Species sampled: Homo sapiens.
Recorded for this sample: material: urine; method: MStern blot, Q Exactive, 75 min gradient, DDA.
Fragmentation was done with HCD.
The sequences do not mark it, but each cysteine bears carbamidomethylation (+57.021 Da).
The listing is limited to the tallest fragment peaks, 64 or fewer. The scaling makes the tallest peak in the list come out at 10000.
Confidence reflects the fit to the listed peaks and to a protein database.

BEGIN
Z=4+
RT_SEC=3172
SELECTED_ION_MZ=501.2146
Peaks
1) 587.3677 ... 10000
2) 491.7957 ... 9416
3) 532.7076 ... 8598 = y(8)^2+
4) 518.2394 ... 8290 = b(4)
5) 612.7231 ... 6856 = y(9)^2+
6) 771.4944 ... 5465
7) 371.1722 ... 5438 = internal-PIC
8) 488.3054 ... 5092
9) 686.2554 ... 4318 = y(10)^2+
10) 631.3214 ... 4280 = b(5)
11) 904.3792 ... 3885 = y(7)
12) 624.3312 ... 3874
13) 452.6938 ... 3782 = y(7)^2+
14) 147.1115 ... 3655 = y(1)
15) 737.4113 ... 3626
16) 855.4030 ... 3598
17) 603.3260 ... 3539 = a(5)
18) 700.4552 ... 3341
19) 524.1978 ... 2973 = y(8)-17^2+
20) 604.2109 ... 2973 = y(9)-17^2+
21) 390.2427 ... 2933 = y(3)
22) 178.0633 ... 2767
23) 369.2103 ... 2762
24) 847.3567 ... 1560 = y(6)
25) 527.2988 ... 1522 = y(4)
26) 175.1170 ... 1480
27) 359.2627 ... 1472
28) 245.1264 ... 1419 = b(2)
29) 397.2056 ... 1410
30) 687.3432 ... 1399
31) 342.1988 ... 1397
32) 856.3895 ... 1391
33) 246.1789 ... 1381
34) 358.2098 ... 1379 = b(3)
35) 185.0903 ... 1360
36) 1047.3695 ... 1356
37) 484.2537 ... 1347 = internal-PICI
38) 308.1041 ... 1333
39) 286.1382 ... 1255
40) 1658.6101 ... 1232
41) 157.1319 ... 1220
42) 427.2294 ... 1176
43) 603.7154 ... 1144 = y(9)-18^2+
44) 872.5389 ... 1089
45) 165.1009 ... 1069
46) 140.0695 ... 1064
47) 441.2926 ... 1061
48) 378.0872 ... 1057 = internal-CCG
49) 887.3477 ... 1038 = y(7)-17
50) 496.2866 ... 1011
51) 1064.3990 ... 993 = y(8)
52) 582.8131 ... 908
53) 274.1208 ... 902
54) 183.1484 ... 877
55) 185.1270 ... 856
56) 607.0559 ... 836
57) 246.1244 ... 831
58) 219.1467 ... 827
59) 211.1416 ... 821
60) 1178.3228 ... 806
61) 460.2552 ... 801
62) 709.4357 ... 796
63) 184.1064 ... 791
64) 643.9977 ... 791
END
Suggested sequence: FPICIFCCGCCHRSK
Posterior probability: 98%
Not ruled out: none
PTMs: only the fixed ones; Theoretical neutral mass: 2000.8300 Da; Mass error: -0.4 ppm; Bond coverage: 11 of 14; Source protein: Hepcidin (HAMP, P81172); Stretches of unproven order: F1-P2, R13-S14